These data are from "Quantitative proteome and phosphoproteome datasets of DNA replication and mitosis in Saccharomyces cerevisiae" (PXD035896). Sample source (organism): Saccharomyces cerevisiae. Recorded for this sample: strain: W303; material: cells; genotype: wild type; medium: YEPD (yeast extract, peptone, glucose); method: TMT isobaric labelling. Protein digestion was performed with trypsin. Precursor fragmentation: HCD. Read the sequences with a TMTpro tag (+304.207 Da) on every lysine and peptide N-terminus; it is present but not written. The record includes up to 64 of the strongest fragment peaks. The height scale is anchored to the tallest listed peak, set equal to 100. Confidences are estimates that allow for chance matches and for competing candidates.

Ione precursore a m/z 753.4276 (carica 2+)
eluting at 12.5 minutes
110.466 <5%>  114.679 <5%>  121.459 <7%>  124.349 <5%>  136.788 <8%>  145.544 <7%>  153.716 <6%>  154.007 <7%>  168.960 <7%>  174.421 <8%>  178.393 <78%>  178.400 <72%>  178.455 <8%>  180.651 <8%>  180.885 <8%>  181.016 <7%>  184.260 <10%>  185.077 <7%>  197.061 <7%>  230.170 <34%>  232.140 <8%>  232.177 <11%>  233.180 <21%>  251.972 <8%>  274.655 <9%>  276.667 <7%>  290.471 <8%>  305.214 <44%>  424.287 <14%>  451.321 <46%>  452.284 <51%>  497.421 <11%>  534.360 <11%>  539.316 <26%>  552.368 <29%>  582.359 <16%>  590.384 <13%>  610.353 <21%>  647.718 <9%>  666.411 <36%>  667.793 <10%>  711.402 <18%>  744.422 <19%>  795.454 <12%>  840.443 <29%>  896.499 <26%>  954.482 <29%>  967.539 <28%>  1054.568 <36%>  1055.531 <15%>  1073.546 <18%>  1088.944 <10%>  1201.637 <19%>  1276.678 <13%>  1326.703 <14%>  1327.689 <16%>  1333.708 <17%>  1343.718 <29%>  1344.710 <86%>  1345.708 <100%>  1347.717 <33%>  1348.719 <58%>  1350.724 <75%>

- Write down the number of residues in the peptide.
  Peptide length = 8 residues.

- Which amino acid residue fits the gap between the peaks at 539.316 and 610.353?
  The residue mass of alanine (A) is 71.037, which matches the gap of 71.037.

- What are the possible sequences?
  FSATENTK
Reliability: 99%

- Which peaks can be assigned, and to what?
    305.214 tag ion
  424.287 a_1
  451.321 y_1
  452.284 b_1
  534.360 y_2-18
  539.316 b_2
  552.368 y_2
  582.359 a_3
  610.353 b_3
  666.411 y_3
  711.402 b_4
  744.422 p-18^2+
  795.454 y_4
  840.443 b_5
  896.499 y_5
  954.482 b_6
  967.539 y_6
  1054.568 y_7
  1055.531 b_7

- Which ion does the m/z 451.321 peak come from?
  The peak at m/z 451.321 comes from y_1, that is, the last residue (K), charge 1+.